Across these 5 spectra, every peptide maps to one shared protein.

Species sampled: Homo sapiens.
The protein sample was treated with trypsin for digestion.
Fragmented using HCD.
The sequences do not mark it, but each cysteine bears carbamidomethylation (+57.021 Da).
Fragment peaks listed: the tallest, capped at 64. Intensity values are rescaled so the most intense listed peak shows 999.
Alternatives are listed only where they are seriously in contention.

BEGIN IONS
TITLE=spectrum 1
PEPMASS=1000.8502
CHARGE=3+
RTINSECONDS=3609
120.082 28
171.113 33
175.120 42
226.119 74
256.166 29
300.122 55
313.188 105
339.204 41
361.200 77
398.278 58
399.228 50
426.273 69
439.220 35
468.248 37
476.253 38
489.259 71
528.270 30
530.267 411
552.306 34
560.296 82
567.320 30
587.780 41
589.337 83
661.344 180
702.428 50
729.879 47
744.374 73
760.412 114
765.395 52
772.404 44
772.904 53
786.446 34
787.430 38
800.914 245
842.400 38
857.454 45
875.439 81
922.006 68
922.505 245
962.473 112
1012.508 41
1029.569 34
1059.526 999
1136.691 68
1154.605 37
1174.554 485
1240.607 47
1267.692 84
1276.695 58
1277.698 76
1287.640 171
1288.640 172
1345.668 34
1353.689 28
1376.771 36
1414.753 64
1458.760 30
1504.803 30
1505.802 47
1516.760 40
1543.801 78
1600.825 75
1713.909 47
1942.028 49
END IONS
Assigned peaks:
- imm. F, 120.082
- internal IG, 171.113
- y1, 175.120
- b3, 256.166
- internal DPS, 300.122
- b4, 313.188
- y2, 361.200
- a5, 398.278
- internal GLLD, 399.228
- b5, 426.273
- y3, 489.259
- y9++, 530.267
- y4, 560.296
- y10++, 587.780
- b6, 589.337
- y5, 661.344
- b7, 702.428
- y6, 760.412
- b13++, 772.404
- b13++ 13C, 772.904
- b14++, 800.914
- b15++, 857.454
- y7, 875.439
- y8, 962.473
- y9, 1059.526
- b10, 1154.605
- y10, 1174.554
- b11, 1267.692
- y11, 1287.640
- y11 13C, 1288.640
- b12, 1414.753
- b13, 1543.801
- b14, 1600.825
- b15, 1713.909
- b17, 1942.028
Best candidate: AAIGLYLWEHIFEGLLDPSDVTAQWR
P(correct): 0.99

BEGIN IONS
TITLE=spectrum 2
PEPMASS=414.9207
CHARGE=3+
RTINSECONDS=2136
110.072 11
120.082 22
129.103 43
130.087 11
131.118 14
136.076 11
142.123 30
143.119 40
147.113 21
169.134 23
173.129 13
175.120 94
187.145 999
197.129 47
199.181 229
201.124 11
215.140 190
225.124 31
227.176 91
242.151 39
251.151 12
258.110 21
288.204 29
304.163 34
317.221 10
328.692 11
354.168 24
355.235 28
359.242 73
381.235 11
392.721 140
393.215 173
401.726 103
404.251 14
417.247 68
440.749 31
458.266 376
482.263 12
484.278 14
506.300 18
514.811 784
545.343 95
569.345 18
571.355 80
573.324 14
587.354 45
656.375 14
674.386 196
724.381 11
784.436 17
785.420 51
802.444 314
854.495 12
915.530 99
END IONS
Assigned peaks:
- y1, 175.120
- a2, 187.145
- b2-H2O, 197.129
- internal II-CO, 199.181
- b2, 215.140
- internal II, 227.176
- internal LQ, 242.151
- internal QE, 258.110
- y2, 304.163
- y5-H2O++, 328.692
- internal ILQ, 355.235
- y9+++, 381.235
- y6-H2O++, 392.721
- y6-NH3++, 393.215
- y6++, 401.726
- y3, 417.247
- y7++, 458.266
- internal ILQE, 484.278
- y8-NH3++, 506.300
- y8++, 514.811
- y4, 545.343
- y9++, 571.355
- y5-H2O, 656.375
- y5, 674.386
- y6-H2O, 784.436
- y6-NH3, 785.420
- y6, 802.444
- y7, 915.530
Best candidate: TIILQEKIER
P(correct): 0.99

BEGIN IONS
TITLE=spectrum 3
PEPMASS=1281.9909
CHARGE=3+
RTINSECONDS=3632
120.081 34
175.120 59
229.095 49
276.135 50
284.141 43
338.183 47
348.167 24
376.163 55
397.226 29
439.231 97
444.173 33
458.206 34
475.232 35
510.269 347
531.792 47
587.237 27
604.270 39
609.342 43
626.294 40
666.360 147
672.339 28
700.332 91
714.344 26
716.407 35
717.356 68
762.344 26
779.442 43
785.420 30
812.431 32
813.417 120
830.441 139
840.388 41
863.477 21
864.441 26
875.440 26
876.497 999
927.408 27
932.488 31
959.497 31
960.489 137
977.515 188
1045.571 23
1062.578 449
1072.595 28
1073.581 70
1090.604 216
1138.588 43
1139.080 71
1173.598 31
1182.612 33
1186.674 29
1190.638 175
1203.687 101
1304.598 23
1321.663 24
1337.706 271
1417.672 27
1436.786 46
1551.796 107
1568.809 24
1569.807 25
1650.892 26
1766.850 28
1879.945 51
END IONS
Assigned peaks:
- imm. F, 120.081
- y1, 175.120
- b3, 229.095
- internal FQ, 276.135
- internal PW, 284.141
- y2, 338.183
- a4, 348.167
- b4, 376.163
- internal PWI, 397.226
- y3, 439.231
- internal NDVD, 444.173
- b5-NH3, 458.206
- b5, 475.232
- y4, 510.269
- y9++, 531.792
- b6, 604.270
- y5, 609.342
- internal PWIND, 626.294
- y6, 666.360
- b7-NH3, 700.332
- b7, 717.356
- y7, 779.442
- b8-H2O, 812.431
- b8-NH3, 813.417
- b8, 830.441
- y8, 876.497
- b9-H2O, 959.497
- b9-NH3, 960.489
- b9, 977.515
- y9, 1062.578
- b10-H2O, 1072.595
- b10-NH3, 1073.581
- b10, 1090.604
- y19++, 1138.588
- y10, 1190.638
- b11, 1203.687
- y11, 1337.706
- y12, 1436.786
- y13, 1551.796
- b14, 1568.809
- b14 13C, 1569.807
- y16, 1879.945
Best candidate: NGGFVELLFIIYDSPWINDVDVFQWPLGVATYR
P(correct): 0.99

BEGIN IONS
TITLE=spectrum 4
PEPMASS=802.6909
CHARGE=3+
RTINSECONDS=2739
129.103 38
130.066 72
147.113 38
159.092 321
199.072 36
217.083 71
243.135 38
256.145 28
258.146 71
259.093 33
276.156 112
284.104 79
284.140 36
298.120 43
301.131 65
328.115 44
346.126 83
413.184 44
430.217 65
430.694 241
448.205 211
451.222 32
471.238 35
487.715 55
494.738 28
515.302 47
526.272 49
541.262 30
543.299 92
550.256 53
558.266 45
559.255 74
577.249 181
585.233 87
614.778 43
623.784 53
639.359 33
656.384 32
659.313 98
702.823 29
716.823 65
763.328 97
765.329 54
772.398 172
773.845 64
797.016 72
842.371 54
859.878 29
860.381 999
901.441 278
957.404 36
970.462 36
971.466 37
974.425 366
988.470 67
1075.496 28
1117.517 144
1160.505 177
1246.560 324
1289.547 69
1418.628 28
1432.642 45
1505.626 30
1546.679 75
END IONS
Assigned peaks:
- y1-H2O, 129.103
- y1, 147.113
- imm. W, 159.092
- internal ES-H2O, 199.072
- internal ES, 217.083
- internal LE, 243.135
- internal PW-CO, 256.145
- y2-H2O, 258.146
- internal EE, 259.093
- y2, 276.156
- internal PW, 284.140
- internal WN, 301.131
- internal ESE-H2O, 328.115
- internal ESE, 346.126
- internal PWE, 413.184
- y7++, 430.694
- y4, 448.205
- b8++, 451.222
- b4, 471.238
- y8++, 487.715
- b9++, 494.738
- b10-H2O++, 550.256
- b5, 558.266
- y5, 577.249
- internal PWEGD, 585.233
- b11-H2O++, 614.778
- b11++, 623.784
- b6, 659.313
- b12++, 716.823
- y6, 763.328
- b13-NH3++, 765.329
- b7, 772.398
- b13++, 773.845
- p-NH3+++, 797.016
- y7-H2O, 842.371
- y7, 860.381
- b8, 901.441
- y8-NH3, 957.404
- b9-H2O, 970.462
- b9-H2O 13C, 971.466
- y8, 974.425
- b9, 988.470
- b10, 1117.517
- y9, 1160.505
- b11, 1246.560
- y10, 1289.547
- b12, 1432.642
- y12, 1505.626
- b13, 1546.679
Best candidate: GREQSTLESEEWNPWEGDEK
P(correct): 0.99

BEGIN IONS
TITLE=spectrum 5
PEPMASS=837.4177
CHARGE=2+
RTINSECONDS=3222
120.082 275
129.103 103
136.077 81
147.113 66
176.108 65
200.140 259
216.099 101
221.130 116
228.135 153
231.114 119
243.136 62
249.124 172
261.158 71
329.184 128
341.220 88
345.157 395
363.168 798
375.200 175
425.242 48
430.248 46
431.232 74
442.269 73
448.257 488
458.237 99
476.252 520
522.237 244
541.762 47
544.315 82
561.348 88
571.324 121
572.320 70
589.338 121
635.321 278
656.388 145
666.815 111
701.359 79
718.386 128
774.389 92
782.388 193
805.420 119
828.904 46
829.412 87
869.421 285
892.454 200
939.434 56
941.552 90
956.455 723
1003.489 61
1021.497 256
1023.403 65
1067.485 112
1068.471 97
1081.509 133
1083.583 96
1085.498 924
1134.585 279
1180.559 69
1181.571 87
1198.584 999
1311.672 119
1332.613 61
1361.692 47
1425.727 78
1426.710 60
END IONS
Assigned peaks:
- imm. F, 120.082
- y1-H2O, 129.103
- y1, 147.113
- internal NI-CO, 200.140
- internal TN, 216.099
- a2, 221.130
- internal NI, 228.135
- b2-H2O, 231.114
- internal LE, 243.136
- b2, 249.124
- y2, 261.158
- internal TNI, 329.184
- internal NIL, 341.220
- b3-H2O, 345.157
- b3, 363.168
- y3, 375.200
- internal TNIL, 442.269
- a4, 448.257
- b4-H2O, 458.237
- b4, 476.252
- y4, 522.237
- b5-H2O, 571.324
- b5, 589.338
- y5, 635.321
- b6-NH3, 701.359
- b6, 718.386
- y6, 782.388
- b7, 805.420
- p-NH3++, 828.904
- p-NH3++ 13C, 829.412
- y7, 869.421
- b8, 892.454
- y8-NH3, 939.434
- y8, 956.455
- b9-H2O, 1021.497
- y9-H2O, 1067.485
- y9-NH3, 1068.471
- y9, 1085.498
- b10-H2O, 1134.585
- y10, 1198.584
- y11, 1311.672
Best candidate: FTNILESSFLM[+15.9949]NNK
P(correct): 0.99

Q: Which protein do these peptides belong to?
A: Ribitol-5-phosphate xylosyltransferase 1 (RXYLT1, Q9Y2B1).

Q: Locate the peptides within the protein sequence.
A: GREQSTLESEEWNPWEGDEK (55-74), AAIGLYLWEHIFEGLLDPSDVTAQWR (106-131), NGGFVELLFIIYDSPWINDVDVFQWPLGVATYR (218-250), TIILQEKIER (401-410), FTNILESSFLMNNK (429-442).

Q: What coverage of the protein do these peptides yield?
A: covered=103; length=443 residues; coverage=23%